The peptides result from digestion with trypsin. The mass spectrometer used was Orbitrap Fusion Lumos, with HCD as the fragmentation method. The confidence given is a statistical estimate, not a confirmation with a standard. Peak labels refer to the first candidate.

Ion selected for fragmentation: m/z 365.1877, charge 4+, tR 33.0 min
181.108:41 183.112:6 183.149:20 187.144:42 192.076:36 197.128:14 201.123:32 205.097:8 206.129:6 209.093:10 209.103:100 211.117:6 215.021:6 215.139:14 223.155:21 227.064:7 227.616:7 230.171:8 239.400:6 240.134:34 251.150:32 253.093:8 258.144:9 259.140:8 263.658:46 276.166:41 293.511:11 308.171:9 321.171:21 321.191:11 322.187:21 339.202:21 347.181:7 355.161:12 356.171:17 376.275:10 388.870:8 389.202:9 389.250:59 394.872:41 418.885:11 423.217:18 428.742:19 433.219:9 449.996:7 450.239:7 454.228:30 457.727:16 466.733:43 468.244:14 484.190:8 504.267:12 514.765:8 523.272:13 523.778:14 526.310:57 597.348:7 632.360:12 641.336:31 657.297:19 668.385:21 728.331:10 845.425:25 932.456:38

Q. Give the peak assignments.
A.
276.17 → y2 +TR
389.25 → y3 +I
526.31 → y4 +H
263.66 → y4²⁺
641.34 → y5 +D
321.17 → y5²⁺
845.43 → y7 +GF
423.22 → y7²⁺
932.46 → y8 +S
466.73 → y8²⁺
523.27 → y9²⁺ +L
394.87 → y10³⁺ +H
205.10 → b2 +GF
259.14 → y2-NH3
457.73 → y8-H2O²⁺
514.77 → y9-NH3²⁺
240.13 → internal LSG-H2O
258.14 → internal LSG
322.19 → internal AHL
356.17 → internal FAH
523.78 → y9²⁺ iso1

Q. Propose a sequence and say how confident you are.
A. GFAHLSGFDHITR
Conf.: confident
Alternative assignments: none

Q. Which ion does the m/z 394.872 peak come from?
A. The annotation at m/z 394.872 is y10³⁺, which stands for the last 10 residues (HLSGFDHITR), charge 3+.

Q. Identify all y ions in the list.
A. y2, y3, y4, y5, y7, y8, y9 and y10.

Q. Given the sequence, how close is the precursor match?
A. The calculated m/z is 365.1876, so the error is +0.4 ppm.

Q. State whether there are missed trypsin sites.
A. Missed sites: 0.